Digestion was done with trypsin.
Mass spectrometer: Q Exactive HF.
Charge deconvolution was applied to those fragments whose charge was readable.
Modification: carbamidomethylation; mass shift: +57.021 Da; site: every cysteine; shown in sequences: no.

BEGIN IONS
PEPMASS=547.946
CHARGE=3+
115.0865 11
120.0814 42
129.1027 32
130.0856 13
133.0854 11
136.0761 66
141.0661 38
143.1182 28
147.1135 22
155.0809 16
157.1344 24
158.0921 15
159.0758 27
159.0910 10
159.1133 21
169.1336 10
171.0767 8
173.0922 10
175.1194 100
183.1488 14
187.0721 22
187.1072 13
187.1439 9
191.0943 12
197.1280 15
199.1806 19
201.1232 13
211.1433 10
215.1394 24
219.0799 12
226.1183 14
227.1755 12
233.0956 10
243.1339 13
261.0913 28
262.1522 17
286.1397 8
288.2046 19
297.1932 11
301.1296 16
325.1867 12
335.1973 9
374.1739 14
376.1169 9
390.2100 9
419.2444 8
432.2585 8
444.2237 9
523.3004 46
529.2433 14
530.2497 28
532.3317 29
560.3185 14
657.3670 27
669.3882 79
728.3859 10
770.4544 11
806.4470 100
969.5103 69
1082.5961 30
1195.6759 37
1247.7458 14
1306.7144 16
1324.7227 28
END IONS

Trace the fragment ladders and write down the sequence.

The precursor ion at m/z 547.946 carries charge 3+, so its neutral mass is 1640.816 Da.

For the y series, read from the C-terminus and start from water plus a proton (19.018):
y1 175.1194: +156.1016 = R
y2 288.2046: +113.0852 = L/I
y3 419.2444: +131.0398 = M
y4 532.3317: +113.0873 = L/I
y5 669.3882: +137.0565 = H
y6 806.4470: +137.0588 = H
y7 969.5103: +163.0633 = Y
y8 1082.5961: +113.0858 = L/I
y9 1195.6759: +113.0798 = L/I
y10 1324.7227: +129.0468 = E
Last y -> MH+ (whole peptide): 317.10 = a gap consistent with M + W

Result: <317.10>ELLYHHLMLR, incomplete where a mass is shown. L stands for leucine or isoleucine, which have the same mass.

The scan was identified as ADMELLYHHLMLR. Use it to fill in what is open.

317.10 Da is ADM, whose residues add up to 317.105.
Peptide mass: 1640.817 Da (calculated).

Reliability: confident, 99%
Peak labels: 136.0761 imm(Y), 158.0921 y1-NH3, 159.0758 a2, 175.1194 y1, 187.0721 b2, 199.1806 internal LL-CO, 215.1394 internal EL-CO, 227.1755 internal LL, 233.0956 internal ME-CO, 243.1339 internal EL, 261.0913 internal ME, 288.2046 y2, 301.1296 internal YH, 335.1973 y5²⁺, 374.1739 internal MEL, 376.1169 internal DME, 419.2444 y3, 532.3317 y4, 669.3882 y5, 728.3859 y11²⁺, 806.4470 y6, 969.5103 y7, 1082.5961 y8, 1195.6759 y9, 1306.7144 y10-H2O, 1324.7227 y10